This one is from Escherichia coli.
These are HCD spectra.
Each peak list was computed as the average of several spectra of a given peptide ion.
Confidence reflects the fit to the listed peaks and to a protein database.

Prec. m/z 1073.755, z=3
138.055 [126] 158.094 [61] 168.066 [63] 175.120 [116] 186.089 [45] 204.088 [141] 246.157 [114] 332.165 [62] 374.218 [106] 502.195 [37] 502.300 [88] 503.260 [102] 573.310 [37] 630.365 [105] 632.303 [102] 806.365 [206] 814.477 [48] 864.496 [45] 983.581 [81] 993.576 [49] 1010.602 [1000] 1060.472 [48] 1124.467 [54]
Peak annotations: y1 = 175.120, y2 = 246.157, y3 = 374.218, y4 = 503.260, y5 = 632.303, y7 = 806.365, y10 = 1124.467, b2 = 186.089, b5 = 502.195, y10-64 = 1060.472, a2 = 158.094
Proposed sequence: NASNDGSEGM(ox)LGAGTGMDANGGN(deam)GNM(ox)SSEEQAR [25%]; or NASNDGSEGM(ox)LGAGTGMDAN(deam)GGNGNM(ox)SSEEQAR [25%]; or NASNDGSEGMLGAGTGM(ox)DAN(deam)GGNGNM(ox)SSEEQAR [25%]; or NASNDGSEGM(ox)LGAGTGM(ox)DAN(deam)GGNGNMSSEEQAR [5%]; or something unlisted [20%]
Same sequence; the site is what is uncertain.
Protein: Peptidoglycan-associated lipoprotein (pal, P0A912)
Position in protein: 27-59
Species: Escherichia coli